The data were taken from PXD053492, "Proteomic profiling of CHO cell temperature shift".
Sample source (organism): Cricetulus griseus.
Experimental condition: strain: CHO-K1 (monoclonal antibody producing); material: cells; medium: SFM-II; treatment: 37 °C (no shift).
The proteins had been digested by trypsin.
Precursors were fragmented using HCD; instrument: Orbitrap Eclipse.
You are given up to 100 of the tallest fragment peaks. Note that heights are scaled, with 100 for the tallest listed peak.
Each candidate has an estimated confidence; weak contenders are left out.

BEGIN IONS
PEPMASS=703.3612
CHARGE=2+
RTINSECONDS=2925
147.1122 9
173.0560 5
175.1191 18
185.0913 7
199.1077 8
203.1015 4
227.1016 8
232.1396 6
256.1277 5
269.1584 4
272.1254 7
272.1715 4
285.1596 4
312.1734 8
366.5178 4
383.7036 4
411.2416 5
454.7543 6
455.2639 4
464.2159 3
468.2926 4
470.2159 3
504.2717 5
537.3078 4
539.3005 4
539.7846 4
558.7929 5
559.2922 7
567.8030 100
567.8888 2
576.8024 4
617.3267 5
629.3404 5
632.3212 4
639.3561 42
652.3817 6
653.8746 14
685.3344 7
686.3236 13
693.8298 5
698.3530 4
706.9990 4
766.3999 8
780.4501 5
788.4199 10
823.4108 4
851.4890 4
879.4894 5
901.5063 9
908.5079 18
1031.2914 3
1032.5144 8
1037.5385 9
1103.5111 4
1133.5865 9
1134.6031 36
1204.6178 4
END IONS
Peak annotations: b2 (173.0560), y1 (175.1191), internal PE-CO (199.1077), internal PE (227.1016), b3 (272.1254), y2 (312.1734), y3 (411.2416), y8++ (454.7543), y4 (539.3005), y10-H2O++ (558.7929), y10-NH3++ (559.2922), y10++ (567.8030), y11++ (617.3267), y5 (652.3817), y6 (780.4501), y7 (851.4890), y8 (908.5079), y9 (1037.5385), y10 (1134.6031)
Match: DGVPEGAQLQVHR
Probability correct: 99%
PTMs: none
Calculated monoisotopic mass: 1404.7110 Da
Precursor mass error: -2.2 ppm
Backbone bonds with an ion: 11 of 12
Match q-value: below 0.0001